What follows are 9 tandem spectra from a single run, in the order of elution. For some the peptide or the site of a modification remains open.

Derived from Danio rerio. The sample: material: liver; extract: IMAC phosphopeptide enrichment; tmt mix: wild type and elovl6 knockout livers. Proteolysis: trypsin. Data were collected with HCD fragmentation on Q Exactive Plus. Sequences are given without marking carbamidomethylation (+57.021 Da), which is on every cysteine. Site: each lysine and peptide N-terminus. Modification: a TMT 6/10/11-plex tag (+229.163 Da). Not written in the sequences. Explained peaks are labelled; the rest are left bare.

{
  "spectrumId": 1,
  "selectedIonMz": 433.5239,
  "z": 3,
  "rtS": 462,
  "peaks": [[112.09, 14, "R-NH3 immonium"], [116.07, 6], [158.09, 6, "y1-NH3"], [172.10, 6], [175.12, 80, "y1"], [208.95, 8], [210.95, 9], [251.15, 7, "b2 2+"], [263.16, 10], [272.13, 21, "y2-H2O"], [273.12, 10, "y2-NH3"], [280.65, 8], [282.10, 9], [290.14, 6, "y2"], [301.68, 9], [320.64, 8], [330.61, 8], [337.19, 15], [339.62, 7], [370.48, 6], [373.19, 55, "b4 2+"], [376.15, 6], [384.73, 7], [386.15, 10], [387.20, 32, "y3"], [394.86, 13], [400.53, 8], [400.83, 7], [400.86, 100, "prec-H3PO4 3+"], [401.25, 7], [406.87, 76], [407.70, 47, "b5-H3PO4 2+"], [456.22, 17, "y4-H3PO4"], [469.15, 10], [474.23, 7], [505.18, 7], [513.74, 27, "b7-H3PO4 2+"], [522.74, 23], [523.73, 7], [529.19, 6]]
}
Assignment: DREDS[+79.9663]PDR - fair, 80%

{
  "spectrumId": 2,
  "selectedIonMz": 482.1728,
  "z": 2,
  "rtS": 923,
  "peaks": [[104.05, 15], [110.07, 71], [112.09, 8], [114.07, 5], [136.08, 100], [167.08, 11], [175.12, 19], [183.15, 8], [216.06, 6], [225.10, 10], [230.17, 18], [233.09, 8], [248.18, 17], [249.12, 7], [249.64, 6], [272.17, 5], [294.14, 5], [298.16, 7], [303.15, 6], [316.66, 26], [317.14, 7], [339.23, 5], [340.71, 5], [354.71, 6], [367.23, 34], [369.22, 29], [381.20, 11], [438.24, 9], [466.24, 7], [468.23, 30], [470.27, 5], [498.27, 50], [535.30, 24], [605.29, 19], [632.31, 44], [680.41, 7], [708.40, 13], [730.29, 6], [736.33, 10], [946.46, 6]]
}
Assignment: unidentified

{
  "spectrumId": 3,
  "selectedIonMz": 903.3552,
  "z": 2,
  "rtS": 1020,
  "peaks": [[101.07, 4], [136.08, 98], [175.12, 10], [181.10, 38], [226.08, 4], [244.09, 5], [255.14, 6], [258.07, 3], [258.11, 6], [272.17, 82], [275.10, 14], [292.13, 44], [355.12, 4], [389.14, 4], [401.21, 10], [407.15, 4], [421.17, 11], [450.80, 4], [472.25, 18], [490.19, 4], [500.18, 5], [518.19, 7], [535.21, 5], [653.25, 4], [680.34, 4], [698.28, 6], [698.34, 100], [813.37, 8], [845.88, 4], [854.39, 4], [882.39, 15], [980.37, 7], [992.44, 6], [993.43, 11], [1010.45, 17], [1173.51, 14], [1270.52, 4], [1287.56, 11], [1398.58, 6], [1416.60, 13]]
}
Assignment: none found

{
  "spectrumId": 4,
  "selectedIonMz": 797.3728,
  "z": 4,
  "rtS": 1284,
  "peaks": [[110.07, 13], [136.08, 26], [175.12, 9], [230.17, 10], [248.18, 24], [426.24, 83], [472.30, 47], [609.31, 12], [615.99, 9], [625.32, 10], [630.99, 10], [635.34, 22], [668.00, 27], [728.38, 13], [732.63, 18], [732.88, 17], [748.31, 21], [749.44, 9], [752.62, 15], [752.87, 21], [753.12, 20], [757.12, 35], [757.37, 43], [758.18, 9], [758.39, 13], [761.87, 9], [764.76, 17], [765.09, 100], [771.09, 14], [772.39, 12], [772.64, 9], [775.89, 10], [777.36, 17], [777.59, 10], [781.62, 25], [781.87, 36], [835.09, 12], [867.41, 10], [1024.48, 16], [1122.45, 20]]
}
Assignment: none found

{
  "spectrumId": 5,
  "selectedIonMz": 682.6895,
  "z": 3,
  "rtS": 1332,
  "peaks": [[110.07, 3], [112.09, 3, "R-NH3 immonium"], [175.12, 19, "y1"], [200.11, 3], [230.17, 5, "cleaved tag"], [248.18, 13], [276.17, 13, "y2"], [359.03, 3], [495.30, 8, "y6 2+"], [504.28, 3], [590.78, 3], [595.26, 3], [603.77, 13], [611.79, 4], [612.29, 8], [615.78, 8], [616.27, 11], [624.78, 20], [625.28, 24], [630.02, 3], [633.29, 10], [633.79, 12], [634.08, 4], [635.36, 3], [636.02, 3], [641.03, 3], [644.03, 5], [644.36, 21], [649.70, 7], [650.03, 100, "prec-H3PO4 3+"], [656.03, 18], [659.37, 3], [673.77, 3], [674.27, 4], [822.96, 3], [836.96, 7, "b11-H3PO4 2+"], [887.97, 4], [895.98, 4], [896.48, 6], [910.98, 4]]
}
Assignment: RFGGS[+79.9663]QDKLNETR - tentative, 55%

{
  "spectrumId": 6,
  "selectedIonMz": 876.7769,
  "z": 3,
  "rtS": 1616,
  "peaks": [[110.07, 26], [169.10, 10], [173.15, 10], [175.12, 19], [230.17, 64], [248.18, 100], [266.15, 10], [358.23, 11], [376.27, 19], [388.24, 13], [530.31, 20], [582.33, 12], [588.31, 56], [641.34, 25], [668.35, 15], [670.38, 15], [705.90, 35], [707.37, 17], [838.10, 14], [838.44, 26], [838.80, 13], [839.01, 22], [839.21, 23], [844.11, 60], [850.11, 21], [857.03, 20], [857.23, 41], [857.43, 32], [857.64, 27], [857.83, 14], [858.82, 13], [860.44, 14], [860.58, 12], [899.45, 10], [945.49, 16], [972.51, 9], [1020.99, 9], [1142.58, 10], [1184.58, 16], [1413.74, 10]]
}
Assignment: unassigned

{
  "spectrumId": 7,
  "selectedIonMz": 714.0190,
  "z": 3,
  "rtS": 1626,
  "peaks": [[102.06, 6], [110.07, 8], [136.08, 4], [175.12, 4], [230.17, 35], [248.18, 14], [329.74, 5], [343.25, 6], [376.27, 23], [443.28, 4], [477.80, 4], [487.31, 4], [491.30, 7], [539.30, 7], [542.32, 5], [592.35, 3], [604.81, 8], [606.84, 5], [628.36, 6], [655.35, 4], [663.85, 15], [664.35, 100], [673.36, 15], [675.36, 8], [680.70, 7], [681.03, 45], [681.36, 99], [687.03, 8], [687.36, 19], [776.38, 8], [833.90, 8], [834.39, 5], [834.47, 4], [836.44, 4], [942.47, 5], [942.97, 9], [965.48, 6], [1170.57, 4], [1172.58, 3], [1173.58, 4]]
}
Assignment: unassigned

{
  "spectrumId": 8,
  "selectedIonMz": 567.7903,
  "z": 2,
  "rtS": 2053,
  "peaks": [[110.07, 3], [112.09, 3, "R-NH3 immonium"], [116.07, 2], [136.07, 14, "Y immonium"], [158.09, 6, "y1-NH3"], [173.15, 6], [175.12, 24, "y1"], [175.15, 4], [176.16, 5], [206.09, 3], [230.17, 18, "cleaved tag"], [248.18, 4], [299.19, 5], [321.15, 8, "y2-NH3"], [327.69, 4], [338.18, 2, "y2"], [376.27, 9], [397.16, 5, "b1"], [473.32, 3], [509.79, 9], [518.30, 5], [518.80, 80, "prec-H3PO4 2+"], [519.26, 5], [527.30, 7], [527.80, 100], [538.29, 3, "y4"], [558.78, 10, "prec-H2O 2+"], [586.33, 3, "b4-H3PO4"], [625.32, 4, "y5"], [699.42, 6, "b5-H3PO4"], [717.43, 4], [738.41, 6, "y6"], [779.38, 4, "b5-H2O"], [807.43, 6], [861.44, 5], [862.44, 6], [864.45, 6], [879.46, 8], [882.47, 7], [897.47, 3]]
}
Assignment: S[+79.9663]LSSLYR - good, 95%
Calculated mass: 1133.5685 Da; Precursor error: -2.1 ppm; Intensity explained: 47%; Backbone bonds with an ion: 5 of 6

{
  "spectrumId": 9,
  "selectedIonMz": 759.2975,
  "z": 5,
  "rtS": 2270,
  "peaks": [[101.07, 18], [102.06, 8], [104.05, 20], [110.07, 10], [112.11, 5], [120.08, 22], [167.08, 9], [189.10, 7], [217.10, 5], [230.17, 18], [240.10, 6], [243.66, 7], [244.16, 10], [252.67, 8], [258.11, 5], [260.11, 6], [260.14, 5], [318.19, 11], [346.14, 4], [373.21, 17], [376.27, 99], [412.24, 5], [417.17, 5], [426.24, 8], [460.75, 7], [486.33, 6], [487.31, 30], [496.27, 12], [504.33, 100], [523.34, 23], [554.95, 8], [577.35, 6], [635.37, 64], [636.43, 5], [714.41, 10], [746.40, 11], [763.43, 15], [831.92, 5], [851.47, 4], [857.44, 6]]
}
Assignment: unknown